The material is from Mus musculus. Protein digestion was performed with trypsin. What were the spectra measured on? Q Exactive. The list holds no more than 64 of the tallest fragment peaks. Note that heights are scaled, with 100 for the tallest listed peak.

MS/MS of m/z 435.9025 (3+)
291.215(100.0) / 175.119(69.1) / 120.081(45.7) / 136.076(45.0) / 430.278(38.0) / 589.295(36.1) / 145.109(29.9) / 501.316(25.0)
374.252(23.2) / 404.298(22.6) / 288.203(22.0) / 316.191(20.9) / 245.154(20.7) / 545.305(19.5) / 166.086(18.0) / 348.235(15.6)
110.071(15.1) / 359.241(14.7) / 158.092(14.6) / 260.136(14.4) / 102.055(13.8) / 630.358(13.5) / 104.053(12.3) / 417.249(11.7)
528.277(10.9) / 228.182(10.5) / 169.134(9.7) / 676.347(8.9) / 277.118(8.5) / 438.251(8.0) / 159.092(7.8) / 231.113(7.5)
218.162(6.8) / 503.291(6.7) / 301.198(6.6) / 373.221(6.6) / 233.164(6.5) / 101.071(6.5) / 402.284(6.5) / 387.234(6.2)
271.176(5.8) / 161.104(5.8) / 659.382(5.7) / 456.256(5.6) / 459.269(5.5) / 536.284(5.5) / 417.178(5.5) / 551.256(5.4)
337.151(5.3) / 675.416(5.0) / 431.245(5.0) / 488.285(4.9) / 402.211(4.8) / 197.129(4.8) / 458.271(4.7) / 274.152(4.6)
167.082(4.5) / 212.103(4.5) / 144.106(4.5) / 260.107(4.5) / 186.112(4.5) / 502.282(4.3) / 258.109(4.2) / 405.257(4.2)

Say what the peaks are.
immonium Q	101.071
immonium E	102.055
immonium M	104.053
cleaved tag	145.109
y1-NH3	158.092
y1	175.119
a1	218.162
y2-NH3	271.176
y2	288.203
b2	359.241
a3	402.284
y3	417.249
b3	430.278
b4	501.316
y4-NH3	528.277
y4	545.305
b5	630.358
y5	676.347

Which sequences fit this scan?
[iTRAQ4plex]-TLAAEMQELR
Estimated probability: 0.99

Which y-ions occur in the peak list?
y1, y2, y3, y4 and y5.

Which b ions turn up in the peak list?
b2, b3, b4 and b5.